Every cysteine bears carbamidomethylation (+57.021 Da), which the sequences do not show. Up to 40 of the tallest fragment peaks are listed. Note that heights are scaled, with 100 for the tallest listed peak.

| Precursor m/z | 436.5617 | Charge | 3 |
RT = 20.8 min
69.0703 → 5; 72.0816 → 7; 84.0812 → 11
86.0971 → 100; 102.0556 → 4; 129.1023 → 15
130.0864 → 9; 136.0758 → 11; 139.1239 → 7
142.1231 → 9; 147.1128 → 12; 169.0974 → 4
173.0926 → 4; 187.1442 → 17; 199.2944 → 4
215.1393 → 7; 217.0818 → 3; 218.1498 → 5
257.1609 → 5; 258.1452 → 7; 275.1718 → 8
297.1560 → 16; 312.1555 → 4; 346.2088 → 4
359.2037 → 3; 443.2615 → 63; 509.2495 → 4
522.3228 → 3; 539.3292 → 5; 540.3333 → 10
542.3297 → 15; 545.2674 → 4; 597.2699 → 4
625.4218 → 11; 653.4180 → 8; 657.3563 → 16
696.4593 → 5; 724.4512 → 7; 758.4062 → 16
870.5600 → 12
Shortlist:
* KLAQSEAANYGR | possible
Measured neutral mass: 1306.663 Da
Fragment ions: 86.10 = imm L/I; 657.36 = b6; 84.08 = imm K-NH3; 136.08 = imm Y; 102.06 = imm E; 509.25 = y4
Likely interfering peptide: ITDVPAQK [z=2] - 147.11 = y1; 215.14 = b2; 275.17 = y2; 346.21 = y3; 443.26 = y4; 542.33 = y5; 758.41 = y7

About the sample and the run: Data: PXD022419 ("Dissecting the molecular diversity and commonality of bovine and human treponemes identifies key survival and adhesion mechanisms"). Recorded for this sample: organism: Treponema phagedenis; material: cell pellet. Digestion enzyme: trypsin. The instrument was Q Exactive.